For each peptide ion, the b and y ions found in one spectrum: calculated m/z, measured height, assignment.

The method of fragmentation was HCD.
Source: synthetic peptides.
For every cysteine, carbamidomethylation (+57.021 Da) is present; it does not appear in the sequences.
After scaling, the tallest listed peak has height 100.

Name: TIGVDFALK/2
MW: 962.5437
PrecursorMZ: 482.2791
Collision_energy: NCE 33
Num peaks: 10
147.113 23 y1
215.139 15 b2
260.197 16 y2
272.160 4 b3
331.234 11 y3
478.302 12 y4
593.329 12 y5
692.398 5 y6
749.419 100 y7
862.503 4 y8

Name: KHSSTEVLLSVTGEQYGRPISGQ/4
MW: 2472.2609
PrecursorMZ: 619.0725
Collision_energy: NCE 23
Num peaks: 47
147.076 55 y1
204.098 31 y2
266.161 3 b2
291.130 40 y3
335.661 5 b6 2+
357.698 2 y7 2+
385.196 26 b7 2+
428.238 7 b12 3+
439.230 19 y8 2+
441.738 67 b8 2+
490.260 12 b14 3+
498.280 66 b9 2+
501.267 42 y5
503.259 18 y9 2+
532.946 3 b15 3+
541.796 40 b10 2+
567.781 3 y10 2+
587.300 5 b16 3+
591.330 25 b11 2+
596.291 11 y11 2+
606.307 3 b17 3+
641.854 72 b12 2+
646.815 44 y12 2+
657.368 9 y6
658.341 15 b18 3+
670.364 26 b13 2+
696.349 16 y13 2+
714.389 100 y7
728.387 2 b20 3+
734.886 46 b14 2+
739.865 26 y14 2+
757.397 3 b21 3+
769.384 28 b7
776.405 5 b22 3+
796.407 17 y15 2+
798.915 51 b15 2+
852.949 3 y16 2+
877.453 61 y8
880.447 9 b16 2+
882.468 38 b8
987.008 14 b18 2+
995.552 14 b9
1005.511 16 y9
1082.584 5 b10
1181.652 4 b11
1191.575 6 y11
1292.623 2 y12

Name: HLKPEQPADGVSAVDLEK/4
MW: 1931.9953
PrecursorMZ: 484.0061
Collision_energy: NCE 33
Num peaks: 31
127.087 7 b3 3+
147.113 22 y1
251.150 35 b2
276.155 20 y2
302.171 4 y5 2+
303.174 2 b5 2+
337.690 2 y6 2+
367.203 18 b6 2+
379.245 5 b3
381.206 5 y7 2+
389.239 29 y3
415.730 10 b7 2+
420.551 7 b12 3+
430.740 3 y8 2+
451.248 34 b8 2+
477.253 8 b14 3+
504.266 69 y4
508.762 35 b9 2+
537.272 92 b10 2+
552.283 4 y11 2+
586.807 19 b11 2+
596.304 2 b17 3+
603.335 95 y5
605.341 8 b5
630.323 7 b12 2+
665.841 3 b13 2+
674.372 42 y6
733.399 21 b6
761.404 100 y7
901.489 3 b8
1073.537 4 b10